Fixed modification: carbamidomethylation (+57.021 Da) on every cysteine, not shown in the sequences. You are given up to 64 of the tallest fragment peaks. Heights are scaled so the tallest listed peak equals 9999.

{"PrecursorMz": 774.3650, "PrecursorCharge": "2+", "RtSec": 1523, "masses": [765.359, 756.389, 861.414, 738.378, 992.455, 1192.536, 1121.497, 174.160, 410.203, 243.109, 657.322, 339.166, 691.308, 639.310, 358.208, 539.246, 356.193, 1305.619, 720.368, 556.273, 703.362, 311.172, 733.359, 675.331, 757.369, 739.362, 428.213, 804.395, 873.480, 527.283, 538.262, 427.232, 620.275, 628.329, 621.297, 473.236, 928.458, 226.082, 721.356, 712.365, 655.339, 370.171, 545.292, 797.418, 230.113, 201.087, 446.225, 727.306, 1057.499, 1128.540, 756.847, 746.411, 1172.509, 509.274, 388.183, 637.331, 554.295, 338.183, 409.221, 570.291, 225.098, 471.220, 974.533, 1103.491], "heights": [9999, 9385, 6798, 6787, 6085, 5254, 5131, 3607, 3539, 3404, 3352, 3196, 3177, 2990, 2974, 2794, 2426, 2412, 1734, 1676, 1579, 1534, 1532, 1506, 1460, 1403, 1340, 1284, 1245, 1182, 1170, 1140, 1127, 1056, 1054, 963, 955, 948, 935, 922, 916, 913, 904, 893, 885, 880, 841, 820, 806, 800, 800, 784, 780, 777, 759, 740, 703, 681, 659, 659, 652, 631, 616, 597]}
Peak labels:
* 765.359 = p-H2O 2+
* 861.414 = y8
* 992.455 = y9
* 1192.536 = y11
* 1121.497 = y10
* 410.203 = b4-NH3
* 243.109 = b2
* 339.166 = b3-NH3
* 691.308 = y6
* 358.208 = y3
* 539.246 = b5-NH3
* 356.193 = b3
* 1305.619 = y12
* 556.273 = b5
* 428.213 = internal-NLAE
* 804.395 = y7
* 538.262 = b5-H2O
* 427.232 = b4
* 620.275 = y5
* 473.236 = y4
* 928.458 = b9
* 226.082 = b2-NH3
* 797.418 = y8-CH4SO
* 201.087 = internal-AE
* 727.306 = b7-NH3
* 1057.499 = y10-CH4SO
* 1128.540 = y11-CH4SO
* 1172.509 = b11-H2O
* 338.183 = b3-H2O
* 409.221 = b4-H2O
* 225.098 = b2-H2O
* 1103.491 = y10-H2O
Possible sequences:
  QNLAEMGLAM(ox)DPNK [0.99]
Mods: oxidation on M10
Chemical formula: C63H106N18O23S2
Calculated mass: 1546.7120 Da
Intensity explained: 58%
Bond coverage: 10 of 13
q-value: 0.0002
Protein: Nucleolar protein 16 (Nop16, Q9CPT5)
Residues: 51-64
Protein's organism: Mus musculus
Observed mass: 1546.715 Da

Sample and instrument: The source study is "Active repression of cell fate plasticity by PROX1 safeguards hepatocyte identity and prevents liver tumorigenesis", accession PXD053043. The sample analysed here came from Mus musculus. Conditions of this sample: strain: C57BL/6N; extract: nuclear lysate immunoprecipitation. The proteins were cleaved with trypsin. Peptides were fragmented with HCD and the spectra were recorded on Orbitrap Exploris 480.